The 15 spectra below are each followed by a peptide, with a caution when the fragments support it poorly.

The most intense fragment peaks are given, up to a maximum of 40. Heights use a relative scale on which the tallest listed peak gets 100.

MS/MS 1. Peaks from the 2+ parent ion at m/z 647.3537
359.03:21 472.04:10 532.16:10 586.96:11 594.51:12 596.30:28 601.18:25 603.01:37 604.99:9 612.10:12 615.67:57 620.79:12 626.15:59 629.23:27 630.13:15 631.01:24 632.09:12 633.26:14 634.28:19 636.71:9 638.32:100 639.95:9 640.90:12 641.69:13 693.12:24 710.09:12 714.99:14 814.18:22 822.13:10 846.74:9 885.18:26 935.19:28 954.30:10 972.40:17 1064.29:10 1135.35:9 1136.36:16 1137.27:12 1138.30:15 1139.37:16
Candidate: [TMT6plex]-ELENVASFR
ID confidence: 99%
Other possibilities: none in contention
Protein's organism: Mus musculus
Order not fixed by the main ion series: F8-R9
Peak identities: 693.12 y6; 822.13 y7; 935.19 y8; 359.03 b1; 472.04 b2; 601.18 b3; 714.99 b4; 814.18 b5; 885.18 b6; 972.40 b7; 954.30 b7-H2O; 638.32 precursor-H2O^2+

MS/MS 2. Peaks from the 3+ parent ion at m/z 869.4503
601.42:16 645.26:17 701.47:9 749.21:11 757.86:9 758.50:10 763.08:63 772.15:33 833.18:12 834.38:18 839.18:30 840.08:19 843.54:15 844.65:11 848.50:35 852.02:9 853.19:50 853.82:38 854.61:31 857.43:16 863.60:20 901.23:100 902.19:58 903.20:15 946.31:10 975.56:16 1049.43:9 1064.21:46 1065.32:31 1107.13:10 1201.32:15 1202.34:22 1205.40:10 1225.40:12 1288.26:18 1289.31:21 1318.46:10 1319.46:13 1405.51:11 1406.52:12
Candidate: [TMT6plex]-NSTLTSLC[Carbamidomethyl]VLSHYPFFSTFR
ID confidence: 99%
Other possibilities: none in contention
Protein's organism: Mus musculus
Order not fixed by the main ion series: N1-L4, T5-S6, C8-V9, P14-F15, S17-R20
Peak identities: 901.23 y7; 1064.21 y8; 1201.32 y9; 1288.26 y10; 701.47 y11^2+; 645.26 b4; 833.18 b6; 946.31 b7; 1205.40 b9; 1318.46 b10; 1405.51 b11; 772.15 b12^2+; 853.19 b13^2+; 975.56 b15^2+; 1049.43 b16^2+; 863.60 precursor-H2O^3+; 902.19 y7 M+1; 1065.32 y8 M+1; 1406.52 b11 M+1

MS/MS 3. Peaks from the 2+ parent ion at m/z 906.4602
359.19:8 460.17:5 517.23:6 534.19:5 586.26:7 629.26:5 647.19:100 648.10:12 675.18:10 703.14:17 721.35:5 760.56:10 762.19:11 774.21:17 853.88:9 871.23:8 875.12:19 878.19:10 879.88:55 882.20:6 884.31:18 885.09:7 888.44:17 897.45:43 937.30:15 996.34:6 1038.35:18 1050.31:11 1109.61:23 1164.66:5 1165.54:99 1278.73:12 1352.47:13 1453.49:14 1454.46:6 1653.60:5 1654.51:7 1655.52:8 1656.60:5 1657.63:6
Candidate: [TMT6plex]-ETGWAYLDLSTNGR
ID confidence: 99%
Other possibilities: none in contention
Protein's organism: Mus musculus
Order not fixed by the main ion series: S10-R14
Peak identities: 534.19 y5; 647.19 y6; 762.19 y7; 875.12 y8; 1038.35 y9; 1109.61 y10; 1352.47 y12; 1453.49 y13; 359.19 b1; 460.17 b2; 517.23 b3; 703.14 b4; 774.21 b5; 937.30 b6; 1050.31 b7; 1165.54 b8; 1278.73 b9; 629.26 y6-H2O; 675.18 a4; 897.45 precursor-H2O^2+; 648.10 y6 M+1; 1454.46 y13 M+1

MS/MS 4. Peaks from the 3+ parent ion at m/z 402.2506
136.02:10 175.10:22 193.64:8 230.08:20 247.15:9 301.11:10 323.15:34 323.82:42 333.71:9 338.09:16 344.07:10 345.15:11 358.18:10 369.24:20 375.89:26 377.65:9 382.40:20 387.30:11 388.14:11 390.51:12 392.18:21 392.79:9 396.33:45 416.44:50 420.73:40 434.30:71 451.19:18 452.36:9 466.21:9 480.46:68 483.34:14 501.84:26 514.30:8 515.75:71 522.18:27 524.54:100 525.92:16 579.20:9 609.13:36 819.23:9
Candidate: [TMT6plex]-RPLSALYR
ID confidence: 99%
Other possibilities: none in contention
Protein's organism: Mus musculus
Order not fixed by the main ion series: none
Peak identities: 175.10 y1; 338.09 y2; 451.19 y3; 522.18 y4; 609.13 y5; 819.23 y7; 193.64 b1^2+; 483.34 b2; 377.65 b5^2+; 434.30 b6^2+; 515.75 b7^2+; 466.21 b2-NH3; 358.18 a1; 396.33 precursor-H2O^3+; 136.02 immonium Y

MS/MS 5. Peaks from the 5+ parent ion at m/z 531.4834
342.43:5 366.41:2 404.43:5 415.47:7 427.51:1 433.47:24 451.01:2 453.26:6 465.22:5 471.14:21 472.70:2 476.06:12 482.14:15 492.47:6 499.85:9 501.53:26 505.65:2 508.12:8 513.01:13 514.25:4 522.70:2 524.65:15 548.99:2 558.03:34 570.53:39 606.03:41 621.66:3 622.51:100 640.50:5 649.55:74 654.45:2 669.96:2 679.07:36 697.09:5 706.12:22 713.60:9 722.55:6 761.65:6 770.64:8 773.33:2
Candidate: [TMT6plex]-RQEGAETLELSADGRPVTTHTR
ID confidence: 90%
Other possibilities: none in contention
Protein's organism: Mus musculus
Order not fixed by the main ion series: R1-T7, G14-R22
Peak identities: 513.01 y9^2+; 570.53 y10^2+; 606.03 y11^2+; 649.55 y12^2+; 433.47 y12^3+; 706.12 y13^2+; 471.14 y13^3+; 770.64 y14^2+; 501.53 b7^2+; 558.03 b8^2+; 622.51 b9^2+; 679.07 b10^2+; 722.55 b11^2+; 713.60 b11-H2O^2+

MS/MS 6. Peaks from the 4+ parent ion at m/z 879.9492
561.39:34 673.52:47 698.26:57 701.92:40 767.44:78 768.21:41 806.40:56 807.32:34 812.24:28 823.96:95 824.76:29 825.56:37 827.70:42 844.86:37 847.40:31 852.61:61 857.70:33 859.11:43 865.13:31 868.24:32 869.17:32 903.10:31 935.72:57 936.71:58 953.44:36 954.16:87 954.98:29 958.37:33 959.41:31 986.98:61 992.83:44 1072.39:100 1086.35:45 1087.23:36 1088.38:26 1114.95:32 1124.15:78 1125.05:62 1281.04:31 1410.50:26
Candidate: [TMT6plex]-RGIQYLQEQGMLGTTPEDIAQFLHQEER
ID confidence: 99%
Other possibilities: none in contention
Protein's organism: Mus musculus
Order not fixed by the main ion series: R1-Y5, L6-Q9, P16-D18, I19-Q21, F22-L23, Q25-R28
Peak identities: 561.39 y4; 698.26 y5; 958.37 y7; 935.72 y16^2+; 992.83 y17^2+; 847.40 b5; 673.52 b9^2+; 701.92 b10^2+; 823.96 b12^2+; 852.61 b13^2+; 903.10 b14^2+; 953.44 b15^2+; 1124.15 b18^2+; 1410.50 b23^2+; 767.44 b11^2+ or y20^3+; 1086.35 y8 or y19^2+

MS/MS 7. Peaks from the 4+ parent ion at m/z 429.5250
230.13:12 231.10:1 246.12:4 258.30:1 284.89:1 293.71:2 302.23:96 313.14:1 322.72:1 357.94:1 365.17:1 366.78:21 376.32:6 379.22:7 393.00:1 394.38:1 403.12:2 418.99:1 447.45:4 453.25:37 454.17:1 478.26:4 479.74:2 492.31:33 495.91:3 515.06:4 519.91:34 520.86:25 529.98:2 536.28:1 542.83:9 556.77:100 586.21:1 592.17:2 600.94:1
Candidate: [TMT6plex]-GK[TMT6plex]LPEEARK[TMT6plex]
ID confidence: 99%
Other possibilities: none in contention
Order not fixed by the main ion series: G1-L3, P4-E5, A7-R8
Peak identities: 376.32 y1; 302.23 y3^2+; 366.78 y4^2+; 479.74 y6^2+; 379.22 b3^2+; 492.31 b5^2+; 556.77 b6^2+

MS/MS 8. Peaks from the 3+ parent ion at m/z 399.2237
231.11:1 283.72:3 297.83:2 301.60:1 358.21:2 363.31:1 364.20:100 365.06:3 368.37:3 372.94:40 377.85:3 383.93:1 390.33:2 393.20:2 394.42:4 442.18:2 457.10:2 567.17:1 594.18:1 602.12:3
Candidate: [TMT6plex]-QVHC[Carbamidomethyl]GLPR
ID confidence: 90%
Other possibilities: none in contention
Protein's organism: Mus musculus
Order not fixed by the main ion series: G5-R8
Peak identities: 442.18 y4; 602.12 y5; 358.21 b1; 457.10 b2; 297.83 b3^2+; 377.85 b4^2+

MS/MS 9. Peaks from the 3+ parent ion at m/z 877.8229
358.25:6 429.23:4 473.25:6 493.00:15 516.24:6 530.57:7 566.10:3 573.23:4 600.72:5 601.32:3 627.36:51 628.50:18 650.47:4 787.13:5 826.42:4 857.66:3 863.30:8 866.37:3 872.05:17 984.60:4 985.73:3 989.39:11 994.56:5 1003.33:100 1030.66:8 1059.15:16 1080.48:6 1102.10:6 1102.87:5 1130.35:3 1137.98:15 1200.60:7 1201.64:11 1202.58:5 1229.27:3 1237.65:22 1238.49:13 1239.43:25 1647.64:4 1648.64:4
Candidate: [TMT6plex]-QASGPSSSGAATTVSEK[TMT6plex]PGPK[TMT6plex]
ID confidence: 99%
Other possibilities: none in contention
Order not fixed by the main ion series: P5-A10, S15-E16, P18-G19, P20-K21
Peak identities: 473.25 y2; 627.36 y4; 984.60 y5; 493.00 y5^2+; 1200.60 y7; 650.47 y8^2+; 787.13 y11^2+; 1102.10 y19^2+; 1137.98 y20^2+; 429.23 b2; 516.24 b3; 573.23 b4; 1130.35 b11; 1647.64 b16; 1003.33 b17^2+; 826.42 b7-H2O; 872.05 precursor-H2O^3+; 628.50 y4 M+1; 985.73 y5 M+1; 1648.64 b16 M+1

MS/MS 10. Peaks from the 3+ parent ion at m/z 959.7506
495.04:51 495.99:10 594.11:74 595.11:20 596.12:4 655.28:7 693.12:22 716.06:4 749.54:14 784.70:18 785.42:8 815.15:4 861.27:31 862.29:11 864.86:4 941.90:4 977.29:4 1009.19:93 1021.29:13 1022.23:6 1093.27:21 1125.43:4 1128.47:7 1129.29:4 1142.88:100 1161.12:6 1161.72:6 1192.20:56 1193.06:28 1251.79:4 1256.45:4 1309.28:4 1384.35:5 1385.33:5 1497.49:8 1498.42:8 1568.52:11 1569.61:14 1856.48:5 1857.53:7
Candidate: [TMT6plex]-YYEYEFMELAC[Carbamidomethyl]QC[Carbamidomethyl]PAVVC[Carbamidomethyl]C[Carbamidomethyl]R
ID confidence: 99%
Other possibilities: none in contention
Protein's organism: Mus musculus
Order not fixed by the main ion series: Y1-E5, F6-E8, P14-A15, C18-R20
Peak identities: 495.04 y3; 594.11 y4; 693.12 y5; 861.27 y7; 1021.29 y8; 1309.28 y10; 655.28 y10^2+; 977.29 b5; 1384.35 b8; 1497.49 b9; 749.54 b9^2+; 1568.52 b10; 784.70 b10^2+; 864.86 b11^2+; 1009.19 b13^2+; 1093.27 b15^2+; 1142.88 b16^2+; 1192.20 b17^2+; 941.90 y15-H2O^2+; 495.99 y3 M+1; 595.11 y4 M+1; 862.29 y7 M+1; 1022.23 y8 M+1; 1385.33 b8 M+1; 1498.42 b9 M+1

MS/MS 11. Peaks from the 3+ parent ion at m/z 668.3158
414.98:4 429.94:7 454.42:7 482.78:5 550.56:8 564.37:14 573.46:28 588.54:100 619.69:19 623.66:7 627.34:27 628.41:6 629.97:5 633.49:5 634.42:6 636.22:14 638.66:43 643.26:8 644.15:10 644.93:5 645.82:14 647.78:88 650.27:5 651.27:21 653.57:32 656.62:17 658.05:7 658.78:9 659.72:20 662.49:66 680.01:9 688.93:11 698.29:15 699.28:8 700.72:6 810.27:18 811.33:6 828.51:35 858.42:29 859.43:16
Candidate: [TMT6plex]-TVC[Carbamidomethyl]GT[Phospho]PGYC[Carbamidomethyl]APEILR
ID confidence: 60%
Other possibilities: [TMT6plex]-T[Phospho]VC[Carbamidomethyl]GTPGYC[Carbamidomethyl]APEILR - 30%; [TMT6plex]-TVC[Carbamidomethyl]GTPGY[Phospho]C[Carbamidomethyl]APEILR - 5%
Protein's organism: Mus musculus
Peak identities for the first candidate: 627.34 y5; 698.29 y6; 429.94 y7^2+; 588.54 y10^2+; 828.51 b5; 573.46 b8^2+; 653.57 b9^2+; 688.93 b10^2+; 629.97 y11-H3PO4^2+; 810.27 b5-H2O; 482.78 b7-H2O^2+; 564.37 b8-H2O^2+; 858.42 y7 or b13^2+; 662.49 precursor-H2O^3+; 628.41 y5 M+1; 699.28 y6 M+1; 811.33 b5-H2O M+1

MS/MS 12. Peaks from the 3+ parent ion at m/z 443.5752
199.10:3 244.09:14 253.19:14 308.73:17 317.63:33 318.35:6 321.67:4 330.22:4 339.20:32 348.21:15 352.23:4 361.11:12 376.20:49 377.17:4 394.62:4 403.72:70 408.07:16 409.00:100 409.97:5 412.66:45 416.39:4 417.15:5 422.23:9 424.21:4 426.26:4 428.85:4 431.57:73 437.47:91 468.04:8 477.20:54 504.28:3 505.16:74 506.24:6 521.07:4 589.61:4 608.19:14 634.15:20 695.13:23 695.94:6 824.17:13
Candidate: [TMT6plex]-YQSSEEK[TMT6plex]
ID confidence: 99%
Other possibilities: none in contention
Protein's organism: Mus musculus
Order not fixed by the main ion series: Y1-Q2
Peak identities: 376.20 y1; 505.16 y2; 253.19 y2^2+; 634.15 y3; 317.63 y3^2+; 361.11 y4^2+; 521.07 b2; 608.19 b3; 695.13 b4; 348.21 b4^2+; 824.17 b5; 412.66 b5^2+; 477.20 b6^2+; 339.20 b4-H2O^2+; 403.72 b5-H2O^2+; 468.04 b6-H2O^2+; 437.47 precursor-H2O^3+; 377.17 y1 M+1; 506.24 y2 M+1; 695.94 b4 M+1

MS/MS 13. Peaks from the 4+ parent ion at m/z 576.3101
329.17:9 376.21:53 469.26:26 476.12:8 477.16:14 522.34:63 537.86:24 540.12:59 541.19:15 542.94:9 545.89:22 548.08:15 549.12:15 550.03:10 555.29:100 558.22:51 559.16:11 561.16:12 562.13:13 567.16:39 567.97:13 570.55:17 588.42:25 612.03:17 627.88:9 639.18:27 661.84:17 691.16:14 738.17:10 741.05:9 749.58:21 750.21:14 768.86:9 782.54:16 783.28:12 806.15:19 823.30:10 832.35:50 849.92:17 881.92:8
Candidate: [TMT6plex]-VFQSLEDHHLEVVAFFR
ID confidence: 99%
Other possibilities: none in contention
Protein's organism: Mus musculus
Order not fixed by the main ion series: E6-D7, L10-E11, F15-R17
Peak identities: 469.26 y3; 540.12 y4; 639.18 y5; 738.17 y6; 627.88 y10^2+; 749.58 y12^2+; 806.15 y13^2+; 849.92 y14^2+; 567.16 y14^3+; 329.17 b1; 476.12 b2; 691.16 b4; 661.84 b9^2+; 832.35 b12^2+; 555.29 b12^3+; 881.92 b13^2+; 522.34 b11^3+ or y4-H2O; 541.19 y4 M+1

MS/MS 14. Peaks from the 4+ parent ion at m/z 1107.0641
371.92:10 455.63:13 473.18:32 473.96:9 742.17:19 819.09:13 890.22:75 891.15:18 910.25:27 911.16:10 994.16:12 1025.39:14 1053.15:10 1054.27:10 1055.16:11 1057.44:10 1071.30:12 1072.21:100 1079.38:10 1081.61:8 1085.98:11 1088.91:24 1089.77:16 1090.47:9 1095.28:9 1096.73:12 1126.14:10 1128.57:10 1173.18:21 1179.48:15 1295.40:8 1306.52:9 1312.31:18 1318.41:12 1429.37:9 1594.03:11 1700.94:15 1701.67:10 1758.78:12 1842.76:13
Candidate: [TMT6plex]-SSSQAEAPPGSDSTNNALSLLDEELLC[Carbamidomethyl]LGLTDPAPTAPK[TMT6plex]
ID confidence: 60%
Other possibilities: none in contention
Peak identities: 473.18 y2; 742.17 y5; 910.25 y7; 455.63 y7^2+; 1025.39 y8; 819.09 b6; 890.22 b7; 1072.21 b20^2+; 1594.03 b29^2+; 1700.94 b31^2+; 1842.76 b34^2+; 1306.52 b24-H2O^2+; 891.15 b7 M+1; 911.16 y7 M+1

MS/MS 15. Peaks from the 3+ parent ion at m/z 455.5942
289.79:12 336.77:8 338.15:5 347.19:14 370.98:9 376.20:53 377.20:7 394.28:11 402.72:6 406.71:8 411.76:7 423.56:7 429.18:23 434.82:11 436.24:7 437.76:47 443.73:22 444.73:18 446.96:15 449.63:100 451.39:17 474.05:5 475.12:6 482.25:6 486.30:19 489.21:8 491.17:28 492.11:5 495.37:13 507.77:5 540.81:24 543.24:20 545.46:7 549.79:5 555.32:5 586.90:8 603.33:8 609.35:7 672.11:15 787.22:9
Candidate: [TMT6plex]-ITVEDSDK[TMT6plex]
ID confidence: 99%
Other possibilities: none in contention
Protein's organism: Mus musculus
Order not fixed by the main ion series: I1-V3
Peak identities: 376.20 y1; 491.17 y2; 289.79 y3^2+; 347.19 y4^2+; 411.76 y5^2+; 543.24 b3; 672.11 b4; 336.77 b4^2+; 787.22 b5; 394.28 b5^2+; 437.76 b6^2+; 495.37 b7^2+; 486.30 b7-H2O^2+; 449.63 precursor-H2O^3+; 377.20 y1 M+1; 492.11 y2 M+1

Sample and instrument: The sample analysed here came from Mus musculus. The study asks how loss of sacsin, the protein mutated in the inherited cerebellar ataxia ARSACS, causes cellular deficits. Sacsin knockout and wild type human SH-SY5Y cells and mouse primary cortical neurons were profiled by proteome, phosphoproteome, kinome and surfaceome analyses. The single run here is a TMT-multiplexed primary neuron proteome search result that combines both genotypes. Cleaved with trypsin. How were the ions fragmented? By CID. Expect fragment mass errors of up to 0.5 m/z.